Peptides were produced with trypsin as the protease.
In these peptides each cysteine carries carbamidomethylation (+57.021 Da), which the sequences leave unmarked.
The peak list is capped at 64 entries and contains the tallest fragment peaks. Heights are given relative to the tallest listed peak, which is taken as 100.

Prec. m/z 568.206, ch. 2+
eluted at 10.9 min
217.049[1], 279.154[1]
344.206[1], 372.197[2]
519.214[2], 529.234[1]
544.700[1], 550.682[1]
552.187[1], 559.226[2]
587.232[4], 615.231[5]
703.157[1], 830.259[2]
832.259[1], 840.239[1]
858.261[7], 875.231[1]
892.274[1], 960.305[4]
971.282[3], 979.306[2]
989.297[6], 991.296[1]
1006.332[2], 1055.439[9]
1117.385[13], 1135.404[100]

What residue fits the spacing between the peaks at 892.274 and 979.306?
The observed gap, 87.032, agrees with the residue mass of serine (S), 87.032.

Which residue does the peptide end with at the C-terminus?
It is lysine (K).

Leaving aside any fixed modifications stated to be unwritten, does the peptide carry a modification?
Yes, specifically phosphorylation on Y4 and phosphorylation on Y5.

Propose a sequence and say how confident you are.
{"RSQY(ph)Y(ph)MK": "99%"}

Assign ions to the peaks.
344.206 is a3, 372.197 is b3, 519.214 is prec-H3PO4²⁺, 587.232 is a4, 615.231 is b4, 858.261 is b5, 892.274 is y5, 971.282 is b6-H2O, 979.306 is y6, 989.297 is b6, 1135.404 is prec

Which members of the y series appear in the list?
y5 and y6.

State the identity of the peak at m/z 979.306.
The peak at m/z 979.306 is y6: the last 6 residues (SQYYMK), charge 1+.

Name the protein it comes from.
Nuclear cap-binding protein subunit 3 (NCBP3, Q53F19), residues 276 to 282.

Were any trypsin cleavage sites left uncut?
The count is 1, after R1.